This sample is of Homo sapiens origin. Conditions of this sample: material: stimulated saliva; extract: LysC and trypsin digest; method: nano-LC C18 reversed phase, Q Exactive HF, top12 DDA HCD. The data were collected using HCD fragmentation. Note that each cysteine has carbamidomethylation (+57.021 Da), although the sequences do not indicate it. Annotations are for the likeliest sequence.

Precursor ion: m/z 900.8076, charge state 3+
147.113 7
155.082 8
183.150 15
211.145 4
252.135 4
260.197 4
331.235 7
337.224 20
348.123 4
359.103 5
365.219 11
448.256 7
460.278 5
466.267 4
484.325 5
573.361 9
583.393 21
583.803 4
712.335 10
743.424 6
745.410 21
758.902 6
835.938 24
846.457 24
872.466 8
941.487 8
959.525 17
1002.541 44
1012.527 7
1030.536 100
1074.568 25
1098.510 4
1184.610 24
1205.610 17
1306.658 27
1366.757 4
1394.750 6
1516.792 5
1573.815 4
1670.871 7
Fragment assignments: 147.113 y1+ +K, 260.197 y2+ +L, 331.235 y3+ +A, 460.278 y4+ +E, 573.361 y5+ +L, 745.410 y7+ +GD, 846.457 y8+ +T, 1074.568 y10+ +DL, 1205.610 y11+ +M, 1306.658 y12+ +T, 1516.792 y14+ +PI, 758.902 y14++, 1573.815 y15+ +G, 1670.871 y16+ +P, 835.938 y16++, 484.325 b4+, 583.393 b5+ +V, 743.424 b6+ +C, 872.466 b7+ +E, 1030.536 b9+ +SA, 1184.610 b11+ +PG, 1394.750 b13+ +PI, 941.487 b8-H2O+, 1012.527 b9-H2O+, 583.803 b11-H2O++, 1002.541 a9+, 1366.757 a13+, 155.082 int PG, 183.150 int PI-CO, 211.145 int PI, 252.135 int PGP, 348.123 int TMD, 365.219 int PGPI, 466.267 int PGPIT
Suggested sequence: RLTLVCESAPGPITMDLTGDLEALK (0.99)
Modifications: only the fixed ones
Chemical formula: C116H198N30O39S2
Calculated mass: 2699.3874 Da
Neutral mass: 2699.401 Da
Order not fixed by the main ion series: R1-L4, S8-A9, P12-I13, D16-L17, G19-D20